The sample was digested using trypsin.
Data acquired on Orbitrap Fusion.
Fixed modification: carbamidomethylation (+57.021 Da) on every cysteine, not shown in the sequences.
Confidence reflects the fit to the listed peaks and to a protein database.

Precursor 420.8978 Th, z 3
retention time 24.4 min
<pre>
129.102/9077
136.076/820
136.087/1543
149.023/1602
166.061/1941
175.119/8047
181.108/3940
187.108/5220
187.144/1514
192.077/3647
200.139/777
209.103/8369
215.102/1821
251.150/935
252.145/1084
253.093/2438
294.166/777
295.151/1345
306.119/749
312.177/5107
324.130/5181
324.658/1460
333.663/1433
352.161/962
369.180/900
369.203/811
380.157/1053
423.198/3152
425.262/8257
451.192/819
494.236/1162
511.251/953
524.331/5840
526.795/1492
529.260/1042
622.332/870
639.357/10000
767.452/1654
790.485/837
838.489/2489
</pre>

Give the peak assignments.
175.119 = y(1) +R, 312.177 = y(2) +H, 425.262 = y(3) +L, 524.331 = y(4) +V, 639.357 = y(5) +D, 767.452 = y(6) +K, 838.489 = y(7) +A, 526.795 = y(9)++ +DV, 209.103 = b(2) +AH, 324.130 = b(3) +D, 423.198 = b(4) +V, 494.236 = b(5) +A, 622.332 = b(6) +K, 369.180 = b(7)++ +D, 294.166 = y(2)-H2O, 295.151 = y(2)-NH3, 306.119 = b(3)-H2O, 181.108 = a(2), 187.108 = int DV-CO, 200.139 = int AK, 215.102 = int DV, 251.150 = int LH, 253.093 = int HD, 352.161 = int HDV

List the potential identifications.
AHDVAKDVLHR (confidence 0.99)

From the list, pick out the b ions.
b2, b3, b4, b5, b6 and b7.

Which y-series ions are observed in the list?
y1, y2, y3, y4, y5, y6, y7 and y9.

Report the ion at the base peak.
m/z 639.357: y(5), the last 5 residues (DVLHR), charge 1+.